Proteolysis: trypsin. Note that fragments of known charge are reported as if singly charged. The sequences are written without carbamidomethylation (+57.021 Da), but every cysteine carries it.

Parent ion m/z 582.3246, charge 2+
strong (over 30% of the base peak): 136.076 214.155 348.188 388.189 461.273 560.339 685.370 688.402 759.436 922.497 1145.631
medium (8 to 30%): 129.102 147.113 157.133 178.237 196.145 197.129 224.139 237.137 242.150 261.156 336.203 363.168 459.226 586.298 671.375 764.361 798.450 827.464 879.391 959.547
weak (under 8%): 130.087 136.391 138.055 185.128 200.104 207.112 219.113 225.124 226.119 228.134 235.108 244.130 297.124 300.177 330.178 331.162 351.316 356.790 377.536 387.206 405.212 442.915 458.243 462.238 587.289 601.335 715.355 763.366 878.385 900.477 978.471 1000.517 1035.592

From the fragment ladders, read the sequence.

Given a precursor m/z of 582.3246 and a charge of 2+, the neutral mass equals 1162.635 Da.

y ions in order from the C-terminus, measured from water plus a proton (19.018):
y1 147.113: +128.095 = K
y2 261.156: +114.043 = N
y3 348.188: +87.032 = S
y4 461.273: +113.085 = L/I
y5 560.339: +99.066 = V
y6 688.402: +128.063 = Q
y7 759.436: +71.034 = A
y8 922.497: +163.061 = Y
y9 1035.592: +113.095 = L/I
From the last y ion to the whole peptide (MH+): 128.05 = Q

b ladder, starting at 1.007 for a proton, read from the N-terminus:
b2 242.150: +241.143 = a gap that may be L/I + Q (this step gives no order)
b3 405.212: +163.062 = Y

Answer: the peptide is QLYAQVISNK, with calculated mass 1162.635 Da. Note that the steps do not separate L from I.

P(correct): 99%
Peak labels: 129.10 (y1-H2O), 130.09 (y1-NH3), 136.08 (imm. Y), 147.11 (y1), 200.10 (internal AQ), 207.11 (internal YA-CO), 214.16 (a2), 224.14 (b2-H2O), 225.12 (b2-NH3), 228.13 (internal QV), 235.11 (internal YA), 242.15 (b2), 244.13 (y2-NH3), 261.16 (y2), 330.18 (y3-H2O), 331.16 (y3-NH3), 348.19 (y3), 363.17 (internal YAQ), 387.21 (b3-H2O), 388.19 (b3-NH3), 405.21 (b3), 458.24 (b4-H2O), 459.23 (b4-NH3), 461.27 (y4), 462.24 (internal YAQV), 560.34 (y5), 586.30 (b5-H2O), 587.29 (b5-NH3), 671.38 (y6-NH3), 685.37 (b6-H2O), 688.40 (y6), 759.44 (y7), 798.45 (b7-H2O), 922.50 (y8), 1000.52 (b9-NH3), 1035.59 (y9)